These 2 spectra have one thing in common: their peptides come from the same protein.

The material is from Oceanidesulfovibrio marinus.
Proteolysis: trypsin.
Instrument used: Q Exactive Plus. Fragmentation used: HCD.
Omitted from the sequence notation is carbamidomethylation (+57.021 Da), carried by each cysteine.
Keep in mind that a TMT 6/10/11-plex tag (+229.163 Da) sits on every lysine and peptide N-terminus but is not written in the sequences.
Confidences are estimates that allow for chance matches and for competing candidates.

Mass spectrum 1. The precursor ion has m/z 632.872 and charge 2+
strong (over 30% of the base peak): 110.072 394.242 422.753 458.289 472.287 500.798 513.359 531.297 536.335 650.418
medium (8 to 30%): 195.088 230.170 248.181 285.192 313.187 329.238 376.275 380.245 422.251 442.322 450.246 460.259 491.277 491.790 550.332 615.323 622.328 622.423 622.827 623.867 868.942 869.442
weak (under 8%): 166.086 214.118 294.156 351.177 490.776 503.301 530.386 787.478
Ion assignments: 166.09 is y1 +F; 615.32 is y6; 329.24 is b1 +V; 442.32 is b2 +L; 513.36 is b3 +A; 650.42 is b4 +H; 787.48 is b5 +H; 394.24 is b5++; 422.75 is b6++ +G; 472.29 is b7++ +V; 500.80 is b8++ +G; 550.33 is b9++ +V; 491.79 is b8-H2O++; 622.42 is a4; 623.87 is precursor-H2O++; 195.09 is internal-HG; 214.12 is internal-GVG; 294.16 is internal-HGV; 313.19 is internal-GVGV; 351.18 is internal-HGVG; 110.07 is Imm-H; 230.17 is tag ion
Plausible peptides:
1. VLAHHGVGVF 99%

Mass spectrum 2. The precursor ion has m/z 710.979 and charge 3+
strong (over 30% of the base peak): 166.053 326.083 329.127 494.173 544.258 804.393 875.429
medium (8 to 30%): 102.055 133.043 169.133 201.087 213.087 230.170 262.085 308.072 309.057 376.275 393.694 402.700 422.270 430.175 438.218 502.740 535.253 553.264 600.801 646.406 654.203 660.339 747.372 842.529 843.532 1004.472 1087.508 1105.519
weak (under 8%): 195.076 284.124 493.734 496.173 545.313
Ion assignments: 166.05 is y1 +M[Oxidation]; 326.08 is y2 +C; 494.17 is y4 +PA; 654.20 is y5 +C; 545.31 is b3 +SVE; 660.34 is b4 +D; 747.37 is b5 +S; 804.39 is b6 +G; 875.43 is b7 +A; 1004.47 is b8 +E; 1105.52 is b9 +T; 262.09 is y2-CH4SO; 308.07 is y2-H2O; 430.18 is y4-CH4SO; 1087.51 is b9-H2O; 201.09 is internal-AE; 329.13 is internal-CPA; 102.06 is Imm-E; 133.04 is Imm-C(cam); 230.17 is tag ion
Plausible peptides:
1. SVEDSGAETLATSCPACM[Oxidation] 99%

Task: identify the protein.
Glycolate oxidase iron-sulfur subunit (DQK91_10495, A0A6P1ZFR7).

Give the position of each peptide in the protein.
VLAHHGVGVF (210-219), SVEDSGAETLATSCPACM (382-399).

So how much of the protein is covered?
Covered: 28 of 427 residues = 7%.